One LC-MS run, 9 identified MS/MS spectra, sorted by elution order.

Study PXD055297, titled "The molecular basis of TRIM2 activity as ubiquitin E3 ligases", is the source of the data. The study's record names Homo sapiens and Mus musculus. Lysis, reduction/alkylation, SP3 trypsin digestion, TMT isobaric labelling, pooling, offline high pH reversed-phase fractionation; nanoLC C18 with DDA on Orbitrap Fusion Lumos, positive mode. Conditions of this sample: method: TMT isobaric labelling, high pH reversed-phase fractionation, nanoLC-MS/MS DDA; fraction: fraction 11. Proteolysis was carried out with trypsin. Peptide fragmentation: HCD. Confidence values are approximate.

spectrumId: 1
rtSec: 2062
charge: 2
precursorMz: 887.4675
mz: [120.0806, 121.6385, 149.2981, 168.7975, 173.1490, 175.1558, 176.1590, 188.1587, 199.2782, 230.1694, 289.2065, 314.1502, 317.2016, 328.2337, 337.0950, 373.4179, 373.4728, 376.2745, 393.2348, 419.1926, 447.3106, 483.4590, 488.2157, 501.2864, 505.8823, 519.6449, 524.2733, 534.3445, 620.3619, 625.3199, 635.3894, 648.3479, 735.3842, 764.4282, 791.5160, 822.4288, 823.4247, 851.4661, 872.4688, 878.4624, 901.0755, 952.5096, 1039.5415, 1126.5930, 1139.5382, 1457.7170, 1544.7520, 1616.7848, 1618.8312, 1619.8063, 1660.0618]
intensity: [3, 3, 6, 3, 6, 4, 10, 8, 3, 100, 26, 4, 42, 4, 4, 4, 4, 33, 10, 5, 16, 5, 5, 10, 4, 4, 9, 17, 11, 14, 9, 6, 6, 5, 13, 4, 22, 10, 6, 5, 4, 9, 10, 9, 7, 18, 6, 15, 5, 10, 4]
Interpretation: [TMT6plex]-SPSFSSTSETSAK[TMT6plex] - 0.99
Elemental formula: C70[13C]8H126N16[15N]2O28; Precursor error: +0.4 ppm; Bond coverage: 11 of 12; Protein: Trafficking protein particle complex subunit 12 (Trappc12, Q8K2L8); Location: 232-244; Measured neutral mass: 1772.920 Da; Order not shown by the fragments: P2-S3
Peak assignments:
mz,ion
376.2745,y_1 +K[TMT6plex]
447.3106,y_2 +A
534.3445,y_3 +S
635.3894,y_4 +T
764.4282,y_5 +E
851.4661,y_6 +S
952.5096,y_7 +T
1039.5415,y_8 +S
1457.7170,y_12
317.2016,b_1 +[TMT6plex]-S
501.2864,b_3 +PS
648.3479,b_4 +F
735.3842,b_5 +S
822.4288,b_6 +S
1139.5382,b_9 +TSE
289.2065,a_1
620.3619,a_4
878.4624,precursor-18^2+
419.1926,int PSFS
120.0806,imm(F)
230.1694,cleaved tag

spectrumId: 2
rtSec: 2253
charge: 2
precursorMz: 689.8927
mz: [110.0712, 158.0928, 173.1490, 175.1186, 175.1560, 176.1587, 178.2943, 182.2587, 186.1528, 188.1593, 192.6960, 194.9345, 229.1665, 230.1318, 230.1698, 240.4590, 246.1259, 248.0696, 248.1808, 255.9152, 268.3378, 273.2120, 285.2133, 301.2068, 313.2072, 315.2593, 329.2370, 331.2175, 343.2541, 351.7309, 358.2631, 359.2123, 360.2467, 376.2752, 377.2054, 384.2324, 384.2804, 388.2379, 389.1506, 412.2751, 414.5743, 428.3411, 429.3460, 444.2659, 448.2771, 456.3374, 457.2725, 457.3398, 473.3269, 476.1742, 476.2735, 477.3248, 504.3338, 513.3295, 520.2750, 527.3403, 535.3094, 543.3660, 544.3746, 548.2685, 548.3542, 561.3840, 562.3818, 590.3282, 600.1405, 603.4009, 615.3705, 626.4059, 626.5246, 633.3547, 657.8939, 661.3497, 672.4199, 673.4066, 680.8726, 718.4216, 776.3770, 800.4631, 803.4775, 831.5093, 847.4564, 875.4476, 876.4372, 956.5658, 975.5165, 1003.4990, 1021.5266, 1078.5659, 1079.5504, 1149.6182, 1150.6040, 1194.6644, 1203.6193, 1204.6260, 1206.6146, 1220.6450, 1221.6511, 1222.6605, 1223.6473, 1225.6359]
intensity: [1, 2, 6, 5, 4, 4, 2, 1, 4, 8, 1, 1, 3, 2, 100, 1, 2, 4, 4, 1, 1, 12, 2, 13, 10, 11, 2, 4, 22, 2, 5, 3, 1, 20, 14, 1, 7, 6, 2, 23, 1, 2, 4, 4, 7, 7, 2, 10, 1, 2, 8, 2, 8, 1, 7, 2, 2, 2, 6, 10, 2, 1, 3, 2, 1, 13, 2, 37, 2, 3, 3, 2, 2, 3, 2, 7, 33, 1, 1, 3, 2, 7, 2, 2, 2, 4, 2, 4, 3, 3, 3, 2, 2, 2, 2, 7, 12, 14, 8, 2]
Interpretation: [TMT6plex]-ASC[Carbamidomethyl]IDVQK[TMT6plex] - 0.99
Elemental formula: C53[13C]8H105N13[15N]2O18S; Precursor error: +1.2 ppm; Bond coverage: 7 of 7; Protein: Chromosome-associated kinesin KIF4 (Kif4, P33174); Location: 894-901; Measured neutral mass: 1377.771 Da; Order not shown by the fragments: none
Peak assignments:
mz,ion
376.2752,y_1 +K[TMT6plex]
504.3338,y_2 +Q
603.4009,y_3 +V
718.4216,y_4 +D
831.5093,y_5 +I
1078.5659,y_7 +SC[Carbamidomethyl]
301.2068,b_1 +[TMT6plex]-A
388.2379,b_2 +S
548.2685,b_3 +C[Carbamidomethyl]
661.3497,b_4 +I
776.3770,b_5 +D
875.4476,b_6 +V
1003.4990,b_7 +Q
358.2631,y_1-18
273.2120,a_1
360.2467,a_2
520.2750,a_3
633.3547,a_4
847.4564,a_6
389.1506,int C[Carbamidomethyl]ID
230.1698,cleaved tag

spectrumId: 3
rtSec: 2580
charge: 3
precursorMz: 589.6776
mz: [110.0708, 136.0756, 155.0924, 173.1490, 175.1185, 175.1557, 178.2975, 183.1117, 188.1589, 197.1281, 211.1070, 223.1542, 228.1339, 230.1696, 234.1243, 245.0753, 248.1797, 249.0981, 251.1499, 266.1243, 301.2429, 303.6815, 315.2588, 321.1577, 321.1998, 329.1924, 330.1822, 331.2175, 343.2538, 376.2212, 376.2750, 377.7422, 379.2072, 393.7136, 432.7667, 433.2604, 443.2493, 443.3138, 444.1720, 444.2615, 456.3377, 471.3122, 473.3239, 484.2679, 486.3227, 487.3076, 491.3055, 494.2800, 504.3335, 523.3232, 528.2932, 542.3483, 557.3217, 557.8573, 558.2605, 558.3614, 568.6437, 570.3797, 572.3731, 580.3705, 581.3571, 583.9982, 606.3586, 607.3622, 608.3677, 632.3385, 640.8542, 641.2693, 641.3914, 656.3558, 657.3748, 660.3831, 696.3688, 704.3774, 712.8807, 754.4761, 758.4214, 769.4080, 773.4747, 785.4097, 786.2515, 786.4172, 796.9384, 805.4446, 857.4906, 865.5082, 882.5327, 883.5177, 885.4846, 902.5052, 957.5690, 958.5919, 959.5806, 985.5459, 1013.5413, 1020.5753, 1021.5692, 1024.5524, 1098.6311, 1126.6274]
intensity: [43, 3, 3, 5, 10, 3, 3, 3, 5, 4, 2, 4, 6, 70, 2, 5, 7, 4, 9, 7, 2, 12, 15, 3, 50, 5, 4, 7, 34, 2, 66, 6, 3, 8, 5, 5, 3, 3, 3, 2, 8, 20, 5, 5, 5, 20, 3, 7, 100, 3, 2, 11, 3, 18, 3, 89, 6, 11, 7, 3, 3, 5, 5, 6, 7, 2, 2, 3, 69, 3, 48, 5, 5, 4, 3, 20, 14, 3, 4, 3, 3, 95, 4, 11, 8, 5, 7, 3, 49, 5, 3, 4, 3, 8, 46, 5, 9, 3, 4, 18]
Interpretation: [TMT6plex]-LNQNSNLIHQK[TMT6plex] - 0.85; alternatively another sequence or form - 0.15
Elemental formula: C71[13C]8H133N21[15N]2O22; Precursor error: -5.4 ppm; Bond coverage: 6 of 10; Measured neutral mass: 1766.011 Da; Order not shown by the fragments: N2-S5, N6-L7
Peak assignments:
mz,ion
376.2750,y_1 +K[TMT6plex]
504.3335,y_2 +Q
641.3914,y_3 +H
321.1998,y_3^2+
754.4761,y_4 +I
377.7422,y_4^2+
491.3055,y_6^2+ +NL
343.2538,b_1 +[TMT6plex]-L
486.3227,y_2-18
487.3076,y_2-17
704.3774,y_10-17^2+
769.4080,b_5-17
315.2588,a_1
583.9982,precursor-17^3+
223.1542,int IH-28
228.1339,int NL
251.1499,int IH
266.1243,int HQ
379.2072,int IHQ
110.0708,imm(H)
230.1696,cleaved tag

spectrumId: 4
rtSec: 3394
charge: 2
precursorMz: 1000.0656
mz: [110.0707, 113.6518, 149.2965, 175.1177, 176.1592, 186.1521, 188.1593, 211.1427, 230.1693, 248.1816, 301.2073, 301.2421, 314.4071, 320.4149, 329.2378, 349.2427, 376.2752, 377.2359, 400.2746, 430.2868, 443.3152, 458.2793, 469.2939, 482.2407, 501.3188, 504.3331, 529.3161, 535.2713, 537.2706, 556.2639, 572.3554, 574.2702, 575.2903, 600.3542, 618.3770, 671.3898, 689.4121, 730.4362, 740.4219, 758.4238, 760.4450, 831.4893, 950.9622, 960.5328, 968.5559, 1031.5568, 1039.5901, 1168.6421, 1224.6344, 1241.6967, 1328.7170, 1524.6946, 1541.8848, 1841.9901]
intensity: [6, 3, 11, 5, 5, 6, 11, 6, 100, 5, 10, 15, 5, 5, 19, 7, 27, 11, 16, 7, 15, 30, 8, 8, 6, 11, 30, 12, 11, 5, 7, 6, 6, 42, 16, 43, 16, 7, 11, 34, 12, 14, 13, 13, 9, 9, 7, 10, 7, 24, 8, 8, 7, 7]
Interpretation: [TMT6plex]-VEAAASPIAEAAANQK[TMT6plex] - 0.99
Elemental formula: C81[13C]8H149N21[15N]2O28; Precursor error: +0.7 ppm; Bond coverage: 14 of 15; Protein: Coiled-coil domain-containing protein 8 homolog (Ccdc8, D3YZV8); Location: 456-471; Measured neutral mass: 1998.117 Da; Order not shown by the fragments: P7-I8
Peak assignments:
mz,ion
376.2752,y_1 +K[TMT6plex]
504.3331,y_2 +Q
618.3770,y_3 +N
689.4121,y_4 +A
760.4450,y_5 +A
831.4893,y_6 +A
960.5328,y_7 +E
1031.5568,y_8 +A
1241.6967,y_10 +PI
1328.7170,y_11 +S
329.2378,b_1 +[TMT6plex]-V
458.2793,b_2 +E
529.3161,b_3 +A
600.3542,b_4 +A
671.3898,b_5 +A
758.4238,b_6 +S
968.5559,b_8 +PI
1039.5901,b_9 +A
1168.6421,b_10 +E
740.4219,b_6-18
301.2421,a_1
430.2868,a_2
501.3188,a_3
572.3554,a_4
211.1427,int PI
230.1693,cleaved tag

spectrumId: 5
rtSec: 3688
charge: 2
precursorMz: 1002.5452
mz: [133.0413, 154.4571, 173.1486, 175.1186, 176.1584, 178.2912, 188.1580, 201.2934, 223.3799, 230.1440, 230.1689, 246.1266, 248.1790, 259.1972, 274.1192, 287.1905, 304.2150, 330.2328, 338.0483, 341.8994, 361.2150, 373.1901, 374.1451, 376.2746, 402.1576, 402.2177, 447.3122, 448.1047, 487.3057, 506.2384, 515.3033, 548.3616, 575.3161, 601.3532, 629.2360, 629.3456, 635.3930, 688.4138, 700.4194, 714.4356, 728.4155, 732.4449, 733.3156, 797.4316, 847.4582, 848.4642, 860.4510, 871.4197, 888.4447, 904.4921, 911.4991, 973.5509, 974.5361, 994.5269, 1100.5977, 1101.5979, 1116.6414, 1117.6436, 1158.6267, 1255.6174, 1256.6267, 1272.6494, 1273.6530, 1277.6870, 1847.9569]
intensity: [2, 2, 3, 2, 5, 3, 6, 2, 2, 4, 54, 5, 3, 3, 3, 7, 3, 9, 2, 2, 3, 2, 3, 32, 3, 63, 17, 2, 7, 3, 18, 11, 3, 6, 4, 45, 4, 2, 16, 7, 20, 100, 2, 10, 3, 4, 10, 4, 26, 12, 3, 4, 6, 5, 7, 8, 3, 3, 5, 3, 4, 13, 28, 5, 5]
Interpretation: [TMT6plex]-GDINVC[Carbamidomethyl]IVGDPSTAK[TMT6plex] - 0.99
Elemental formula: C80[13C]8H148N20[15N]2O28S; Precursor error: -0.2 ppm; Bond coverage: 12 of 14; Measured neutral mass: 2003.076 Da; Order not shown by the fragments: I7-V8, G9-D10
Peak assignments:
mz,ion
376.2746,y_1 +K[TMT6plex]
447.3122,y_2 +A
548.3616,y_3 +T
635.3930,y_4 +S
732.4449,y_5 +P
904.4921,y_7 +GD
1116.6414,y_9 +IV
287.1905,b_1 +[TMT6plex]-G
402.2177,b_2 +D
515.3033,b_3 +I
629.3456,b_4 +N
728.4155,b_5 +V
888.4447,b_6 +C[Carbamidomethyl]
1100.5977,b_8 +IV
1272.6494,b_10 +GD
714.4356,y_5-18
871.4197,b_6-17
1255.6174,b_10-17
259.1972,a_1
487.3057,a_3
601.3532,a_4
700.4194,a_5
860.4510,a_6
373.1901,int VC[Carbamidomethyl]I
133.0413,imm(C(cam))
230.1689,cleaved tag
1101.5979,b_8 13C
1117.6436,y_9 13C
1256.6267,b_10-17 13C

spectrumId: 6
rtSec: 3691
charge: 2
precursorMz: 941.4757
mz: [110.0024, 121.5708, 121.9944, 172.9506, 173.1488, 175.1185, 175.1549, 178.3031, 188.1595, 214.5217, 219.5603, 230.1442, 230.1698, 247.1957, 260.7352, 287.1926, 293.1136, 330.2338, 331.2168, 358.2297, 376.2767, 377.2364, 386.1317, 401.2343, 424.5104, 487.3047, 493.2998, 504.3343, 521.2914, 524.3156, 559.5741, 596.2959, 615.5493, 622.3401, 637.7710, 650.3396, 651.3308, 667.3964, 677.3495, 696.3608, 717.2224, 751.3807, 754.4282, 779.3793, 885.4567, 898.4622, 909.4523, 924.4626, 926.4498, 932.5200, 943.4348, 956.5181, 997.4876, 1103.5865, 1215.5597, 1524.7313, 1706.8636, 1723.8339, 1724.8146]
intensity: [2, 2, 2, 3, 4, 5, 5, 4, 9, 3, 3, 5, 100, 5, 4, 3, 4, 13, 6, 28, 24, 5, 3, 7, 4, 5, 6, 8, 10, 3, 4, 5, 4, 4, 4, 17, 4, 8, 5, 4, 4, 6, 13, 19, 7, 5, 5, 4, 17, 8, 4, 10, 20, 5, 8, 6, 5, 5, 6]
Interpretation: [TMT6plex]-QYEEFAMSYQK[TMT6plex] - 0.99
Elemental formula: C80[13C]8H130N16[15N]2O25S; Precursor error: -0.8 ppm; Bond coverage: 10 of 10; Measured neutral mass: 1880.937 Da; Order not shown by the fragments: none
Peak assignments:
mz,ion
376.2767,y_1 +K[TMT6plex]
504.3343,y_2 +Q
667.3964,y_3 +Y
754.4282,y_4 +S
956.5181,y_6 +AM
1103.5865,y_7 +F
1524.7313,y_10 +YEE
358.2297,b_1 +[TMT6plex]-Q
521.2914,b_2 +Y
650.3396,b_3 +E
779.3793,b_4 +E
926.4498,b_5 +F
997.4876,b_6 +A
1215.5597,b_8 +MS
487.3047,y_2-17
330.2338,a_1
493.2998,a_2
622.3401,a_3
751.3807,a_4
293.1136,int YE
230.1698,cleaved tag

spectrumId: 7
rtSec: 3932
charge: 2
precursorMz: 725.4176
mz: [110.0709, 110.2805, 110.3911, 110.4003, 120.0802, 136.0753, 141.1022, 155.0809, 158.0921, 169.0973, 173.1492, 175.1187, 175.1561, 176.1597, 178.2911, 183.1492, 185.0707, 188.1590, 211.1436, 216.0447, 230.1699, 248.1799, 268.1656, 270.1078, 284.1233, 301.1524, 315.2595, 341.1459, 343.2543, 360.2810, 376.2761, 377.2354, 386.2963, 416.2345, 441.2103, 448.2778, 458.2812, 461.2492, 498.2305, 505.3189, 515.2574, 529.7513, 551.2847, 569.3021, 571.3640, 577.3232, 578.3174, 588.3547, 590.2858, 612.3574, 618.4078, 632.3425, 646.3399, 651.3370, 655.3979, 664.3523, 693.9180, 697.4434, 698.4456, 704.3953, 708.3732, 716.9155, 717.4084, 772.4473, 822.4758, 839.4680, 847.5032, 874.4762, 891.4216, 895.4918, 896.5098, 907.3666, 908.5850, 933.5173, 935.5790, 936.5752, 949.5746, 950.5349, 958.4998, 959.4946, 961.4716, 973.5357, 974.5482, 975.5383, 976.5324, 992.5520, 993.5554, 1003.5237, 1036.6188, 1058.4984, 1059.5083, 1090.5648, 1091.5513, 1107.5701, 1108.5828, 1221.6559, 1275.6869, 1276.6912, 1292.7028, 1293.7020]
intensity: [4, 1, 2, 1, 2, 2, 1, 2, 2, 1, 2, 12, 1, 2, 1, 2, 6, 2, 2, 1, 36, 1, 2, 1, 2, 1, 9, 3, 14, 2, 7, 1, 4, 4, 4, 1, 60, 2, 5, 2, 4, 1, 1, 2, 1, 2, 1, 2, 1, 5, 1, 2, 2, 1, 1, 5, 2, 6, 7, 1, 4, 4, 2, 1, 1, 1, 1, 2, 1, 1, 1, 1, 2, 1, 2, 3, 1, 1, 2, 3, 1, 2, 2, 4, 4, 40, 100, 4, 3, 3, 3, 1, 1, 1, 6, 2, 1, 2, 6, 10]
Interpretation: [TMT6plex]-LDPGLPLGPGER - 0.99
Elemental formula: C62[13C]4H109N16[15N]O19; Precursor error: +1.1 ppm; Bond coverage: 6 of 11; Protein: Kinesin-like protein (Kifc5b, E9PUA5); Location: 571-582; Measured neutral mass: 1448.821 Da; Order not shown by the fragments: L5-L7, G8-E11
Peak assignments:
mz,ion
175.1187,y_1 +R
515.2574,y_5
895.4918,y_9
992.5520,y_10 +P
1107.5701,y_11 +D
343.2543,b_1 +[TMT6plex]-L
458.2812,b_2 +D
612.3574,b_4 +PG
935.5790,b_7 +LPL
158.0921,y_1-17
441.2103,y_4-17
498.2305,y_5-17
708.3732,y_7-17
974.5482,y_10-18
975.5383,y_10-17
1090.5648,y_11-17
315.2595,a_1
268.1656,int PGL
270.1078,int DPG
284.1233,int PGE
341.1459,int GPGE
551.2847,int PLGPGE
230.1699,cleaved tag

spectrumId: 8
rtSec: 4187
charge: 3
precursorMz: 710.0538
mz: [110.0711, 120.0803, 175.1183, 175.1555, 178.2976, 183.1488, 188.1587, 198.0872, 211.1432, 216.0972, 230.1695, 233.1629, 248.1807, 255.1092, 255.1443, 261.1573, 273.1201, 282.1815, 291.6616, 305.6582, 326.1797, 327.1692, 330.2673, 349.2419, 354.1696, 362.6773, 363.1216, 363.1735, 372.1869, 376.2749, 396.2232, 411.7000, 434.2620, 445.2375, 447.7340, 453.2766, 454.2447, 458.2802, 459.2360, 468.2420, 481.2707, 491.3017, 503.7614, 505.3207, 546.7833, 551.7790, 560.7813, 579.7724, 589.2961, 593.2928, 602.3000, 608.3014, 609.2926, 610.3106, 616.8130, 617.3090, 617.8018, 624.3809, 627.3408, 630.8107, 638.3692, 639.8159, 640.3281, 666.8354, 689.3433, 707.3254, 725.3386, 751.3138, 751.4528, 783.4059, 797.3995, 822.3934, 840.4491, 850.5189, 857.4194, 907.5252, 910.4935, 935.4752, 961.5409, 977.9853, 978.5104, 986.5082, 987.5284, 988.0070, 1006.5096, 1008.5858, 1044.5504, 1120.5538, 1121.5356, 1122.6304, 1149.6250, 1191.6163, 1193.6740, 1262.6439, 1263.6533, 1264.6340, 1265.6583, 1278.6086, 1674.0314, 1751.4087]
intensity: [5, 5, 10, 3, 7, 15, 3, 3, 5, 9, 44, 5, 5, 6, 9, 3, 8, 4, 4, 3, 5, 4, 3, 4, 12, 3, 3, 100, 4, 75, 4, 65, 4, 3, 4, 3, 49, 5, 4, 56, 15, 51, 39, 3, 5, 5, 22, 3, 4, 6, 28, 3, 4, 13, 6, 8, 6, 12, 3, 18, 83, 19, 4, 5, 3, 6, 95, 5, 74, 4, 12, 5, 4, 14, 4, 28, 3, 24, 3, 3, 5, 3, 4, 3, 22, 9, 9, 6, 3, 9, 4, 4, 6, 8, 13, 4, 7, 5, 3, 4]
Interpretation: [TMT6plex]-NHEDPLANTGVLFDK[TMT6plex] - 0.98
Elemental formula: C89[13C]8H152N22[15N]2O29; Precursor error: +1.4 ppm; Bond coverage: 12 of 14; Measured neutral mass: 2127.140 Da; Order not shown by the fragments: N1-H2, T9-G10
Peak assignments:
mz,ion
376.2749,y_1 +K[TMT6plex]
491.3017,y_2 +D
638.3692,y_3 +F
751.4528,y_4 +L
850.5189,y_5 +V
1008.5858,y_7 +TG
1122.6304,y_8 +N
1193.6740,y_9 +A
481.2707,b_2 +[TMT6plex]-NH
610.3106,b_3 +E
305.6582,b_3^2+
725.3386,b_4 +D
363.1735,b_4^2+
822.3934,b_5 +P
411.7000,b_5^2+
935.4752,b_6 +L
468.2420,b_6^2+
1006.5096,b_7 +A
503.7614,b_7^2+
1120.5538,b_8 +N
560.7813,b_8^2+
639.8159,b_10^2+ +TG
689.3433,b_11^2+ +V
707.3254,b_4-18
354.1696,b_4-18^2+
459.2360,b_6-18^2+
551.7790,b_8-18^2+
602.3000,b_9-18^2+
630.8107,b_10-18^2+
453.2766,a_2
183.1488,int PL-28
198.0872,int NT-18
211.1432,int PL
216.0972,int NT
233.1629,int LF-28
255.1092,int NTG-18
261.1573,int LF
273.1201,int NTG
282.1815,int PLA
372.1869,int NTGV
396.2232,int PLAN
110.0711,imm(H)
120.0803,imm(F)
230.1695,cleaved tag

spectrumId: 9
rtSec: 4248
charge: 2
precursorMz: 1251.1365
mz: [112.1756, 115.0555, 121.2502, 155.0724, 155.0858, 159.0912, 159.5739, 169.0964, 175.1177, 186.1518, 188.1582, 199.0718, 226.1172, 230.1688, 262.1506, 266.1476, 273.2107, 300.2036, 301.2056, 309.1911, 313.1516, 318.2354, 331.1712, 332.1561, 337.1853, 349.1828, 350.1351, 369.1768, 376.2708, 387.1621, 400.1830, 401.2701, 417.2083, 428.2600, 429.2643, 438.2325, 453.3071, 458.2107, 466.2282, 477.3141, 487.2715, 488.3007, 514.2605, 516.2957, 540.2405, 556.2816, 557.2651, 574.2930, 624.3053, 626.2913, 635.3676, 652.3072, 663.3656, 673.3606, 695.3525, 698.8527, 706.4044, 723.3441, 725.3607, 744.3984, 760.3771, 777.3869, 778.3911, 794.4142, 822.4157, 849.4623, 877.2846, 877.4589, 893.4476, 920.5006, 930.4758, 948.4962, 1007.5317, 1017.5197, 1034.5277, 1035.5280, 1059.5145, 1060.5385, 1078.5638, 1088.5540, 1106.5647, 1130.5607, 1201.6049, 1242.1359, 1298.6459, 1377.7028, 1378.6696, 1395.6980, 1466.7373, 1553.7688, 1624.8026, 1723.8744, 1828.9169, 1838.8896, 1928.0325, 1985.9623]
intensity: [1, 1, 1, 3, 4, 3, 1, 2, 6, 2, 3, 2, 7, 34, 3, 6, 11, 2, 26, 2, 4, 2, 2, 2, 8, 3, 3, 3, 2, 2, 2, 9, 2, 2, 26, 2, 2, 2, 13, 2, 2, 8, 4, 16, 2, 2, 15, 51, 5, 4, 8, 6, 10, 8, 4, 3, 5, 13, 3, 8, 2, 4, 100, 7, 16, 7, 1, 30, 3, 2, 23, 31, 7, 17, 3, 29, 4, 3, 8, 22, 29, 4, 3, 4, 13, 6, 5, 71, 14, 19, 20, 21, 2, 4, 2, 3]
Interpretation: [TMT6plex]-AQSFDVASAPPAAEWAVPQSSR - 0.99
Elemental formula: C108[13C]4H170N29[15N]O35; Precursor error: +1.4 ppm; Bond coverage: 19 of 21; Protein: Intersectin-1 (Itsn1, Q9Z0R4); Location: 201-222; Measured neutral mass: 2500.258 Da; Order not shown by the fragments: P11-A12, P18-Q19
Peak assignments:
mz,ion
175.1177,y_1 +R
262.1506,y_2 +S
349.1828,y_3 +S
574.2930,y_5 +PQ
673.3606,y_6 +V
744.3984,y_7 +A
930.4758,y_8 +W
1059.5145,y_9 +E
1130.5607,y_10 +A
1298.6459,y_12 +PA
1395.6980,y_13 +P
1466.7373,y_14 +A
1553.7688,y_15 +S
777.3869,y_15^2+
1624.8026,y_16 +A
1723.8744,y_17 +V
1838.8896,y_18 +D
1985.9623,y_19 +F
301.2056,b_1 +[TMT6plex]-A
429.2643,b_2 +Q
516.2957,b_3 +S
663.3656,b_4 +F
778.3911,b_5 +D
877.4589,b_6 +V
948.4962,b_7 +A
1035.5280,b_8 +S
1106.5647,b_9 +A
1828.9169,b_16
331.1712,y_3-18
332.1561,y_3-17
556.2816,y_5-18
557.2651,y_5-17
1378.6696,y_13-17
725.3607,y_14-17^2+
760.3771,b_5-18
1017.5197,b_8-18
1088.5540,b_9-18
273.2107,a_1
401.2701,a_2
488.3007,a_3
635.3676,a_4
849.4623,a_6
920.5006,a_7
1007.5317,a_8
1078.5638,a_9
1242.1359,precursor-18^2+
169.0964,int AP
226.1172,int PQ
266.1476,int APP
313.1516,int PQS
337.1853,int APPA
350.1351,int SFD
369.1768,int PAAE
387.1621,int AEW
400.1830,int PQSS
466.2282,int PPAAE
626.2913,int PAAEWA
652.3072,int PPAAEW
159.0912,imm(W)
230.1688,cleaved tag